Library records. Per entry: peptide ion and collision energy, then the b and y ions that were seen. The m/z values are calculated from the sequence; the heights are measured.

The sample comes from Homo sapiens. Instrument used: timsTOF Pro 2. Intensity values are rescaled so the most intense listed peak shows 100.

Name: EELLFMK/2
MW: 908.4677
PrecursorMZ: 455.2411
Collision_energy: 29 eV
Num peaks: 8
259.092 40 b2
278.153 54 y2
372.177 37 b3
425.222 80 y3
485.261 23 b4
538.306 100 y4
651.390 40 y5
780.432 23 y6

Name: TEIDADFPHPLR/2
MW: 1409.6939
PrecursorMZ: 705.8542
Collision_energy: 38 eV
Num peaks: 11
344.182 51 b3
385.256 71 y3
530.246 36 b5
619.367 43 y5
645.273 21 b6
766.436 17 y6
792.341 100 b7
881.463 58 y7
952.500 51 y8
1026.453 43 b9
1067.527 51 y9

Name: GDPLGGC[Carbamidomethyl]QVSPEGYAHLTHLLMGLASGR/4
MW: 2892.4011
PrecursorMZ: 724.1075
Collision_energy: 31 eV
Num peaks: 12
346.181 100 y7++
440.214 78 b5
560.315 75 y6
657.266 74 b7
691.356 53 y7
738.909 53 y14++
804.440 90 y8
848.951 61 y16++
884.393 46 b9
913.473 70 y17++
961.999 65 y18++
1005.515 27 y19++

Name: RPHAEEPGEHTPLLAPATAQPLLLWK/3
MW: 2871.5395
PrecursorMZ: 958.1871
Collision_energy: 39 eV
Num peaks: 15
591.300 50 b5
621.286 61 b11++
720.342 33 b6
769.497 38 y6
782.897 56 b14++
818.416 47 b15++
988.503 27 b19++
1003.459 22 b9
1052.532 100 b20++
1077.109 62 y20++
1140.678 57 y10
1237.730 57 y11
1308.767 43 y12
1310.200 31 y24++
1421.851 39 y13

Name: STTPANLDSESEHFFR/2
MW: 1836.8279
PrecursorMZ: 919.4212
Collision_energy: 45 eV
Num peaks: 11
458.225 57 b5
469.256 91 y3
572.267 64 b6
606.315 100 y4
800.378 32 b8
822.389 99 y6
887.411 43 b9
1038.464 48 y8
1153.491 80 y9
1266.575 61 y10
1451.655 29 y12

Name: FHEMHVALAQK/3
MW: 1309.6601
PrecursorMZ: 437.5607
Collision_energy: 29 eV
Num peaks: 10
285.135 41 b2
346.208 64 y3
383.732 55 y7++
391.176 48 b6++
414.177 100 b3
426.695 3 b7++
530.330 40 y5
545.218 45 b4
682.277 9 b5
852.382 27 b7

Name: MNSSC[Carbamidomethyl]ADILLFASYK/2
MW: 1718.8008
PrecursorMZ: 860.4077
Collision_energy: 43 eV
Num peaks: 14
246.091 30 b2
397.208 70 y3
420.155 52 b4
468.245 91 y4
580.185 45 b5
615.314 34 y5
728.398 69 y6
766.249 46 b7
841.482 88 y7
954.566 100 y8
992.418 36 b9
1069.593 45 y9
1105.502 25 b10
1140.630 83 y10

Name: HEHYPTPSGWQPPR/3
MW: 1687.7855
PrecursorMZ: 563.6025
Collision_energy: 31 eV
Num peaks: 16
369.224 35 y3
404.168 20 b3
462.738 31 y8++
475.212 17 b8++
497.283 21 y4
513.262 55 y9++
567.231 54 b4
643.320 17 y11++
664.284 28 b5
683.362 16 y5
740.384 17 y6
765.331 11 b6
827.416 100 y7
924.469 62 y8
1006.438 22 b9
1025.516 57 y9

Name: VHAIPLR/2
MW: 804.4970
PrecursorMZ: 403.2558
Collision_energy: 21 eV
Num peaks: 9
237.135 32 b2
308.172 19 b3
385.256 17 y3
421.256 19 b4
498.340 33 y4
518.309 14 b5
569.377 100 y5
631.393 25 b6
706.436 13 y6

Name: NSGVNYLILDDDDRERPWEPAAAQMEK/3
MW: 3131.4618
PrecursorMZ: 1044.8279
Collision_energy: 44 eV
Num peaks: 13
276.155 80 y2
358.172 89 b4
606.292 35 y5
677.329 49 y6
748.366 47 y7
845.419 54 y8
849.923 100 y14++
907.436 76 y15++
1080.011 58 b18++
1136.519 18 y19++
1193.059 43 b20++
1193.061 67 y20++
1257.593 60 y11